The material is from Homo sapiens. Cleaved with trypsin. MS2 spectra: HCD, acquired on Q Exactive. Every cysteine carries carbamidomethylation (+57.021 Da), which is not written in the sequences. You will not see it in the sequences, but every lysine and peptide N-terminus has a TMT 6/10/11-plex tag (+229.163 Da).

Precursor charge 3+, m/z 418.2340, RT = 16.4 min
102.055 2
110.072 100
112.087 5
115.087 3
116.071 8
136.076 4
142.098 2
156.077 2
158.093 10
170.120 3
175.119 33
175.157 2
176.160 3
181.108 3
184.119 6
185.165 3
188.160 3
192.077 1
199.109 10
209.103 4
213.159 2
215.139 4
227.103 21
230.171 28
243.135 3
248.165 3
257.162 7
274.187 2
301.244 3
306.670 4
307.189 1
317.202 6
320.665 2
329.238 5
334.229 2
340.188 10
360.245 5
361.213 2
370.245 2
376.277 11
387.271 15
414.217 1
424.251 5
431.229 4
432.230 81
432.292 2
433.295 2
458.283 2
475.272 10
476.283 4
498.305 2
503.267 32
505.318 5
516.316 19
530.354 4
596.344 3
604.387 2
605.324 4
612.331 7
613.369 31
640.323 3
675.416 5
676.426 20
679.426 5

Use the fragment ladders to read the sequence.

Neutral mass 1251.680 Da (precursor m/z 418.2340, 3+).

The y series goes from the C-terminus, and its starting value is water plus a proton (19.018):
y1 175.119: +156.101 = R
y2 274.187: +99.068 = V
y3 387.271: +113.084 = L/I
y4 516.316: +129.045 = E
y5 613.369: +97.053 = P
Final y -> MH+: 639.32 = residues left unassigned

b-ion ladder, read starting at the N-terminus, from a single proton (1.007):
b1 317.202: +316.195 = S with the terminal +229.16
b2 432.230: +115.028 = D
b3 503.267: +71.037 = A
b4 640.323: +137.056 = H

This spectrum was matched to SDAHPELVR, which has a computed mass of 1251.677 Da. The masses do not tell L from I, so that choice is not read from the ladders.

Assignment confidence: almost certain
Identified fragments: 175.119 [y1], 274.187 [y2], 387.271 [y3], 516.316 [y4], 613.369 [y5], 307.189 [y5 2+], 317.202 [b1], 432.230 [b2], 503.267 [b3], 640.323 [b4], 320.665 [b4 2+], 158.093 [y1-NH3], 257.162 [y2-NH3], 370.245 [y3-NH3], 498.305 [y4-H2O], 596.344 [y5-NH3], 414.217 [b2-H2O], 475.272 [a3], 612.331 [a4], 181.108 [int. AH-CO], 185.165 [int. LV-CO], 199.109 [int. PE-CO], 209.103 [int. AH], 213.159 [int. LV], 215.139 [int. EL-CO], 227.103 [int. PE], 243.135 [int. EL], 340.188 [int. PEL], 102.055 [imm(E)], 110.072 [imm(H)], 112.087 [imm(R-NH3)], 230.171 [tag ion]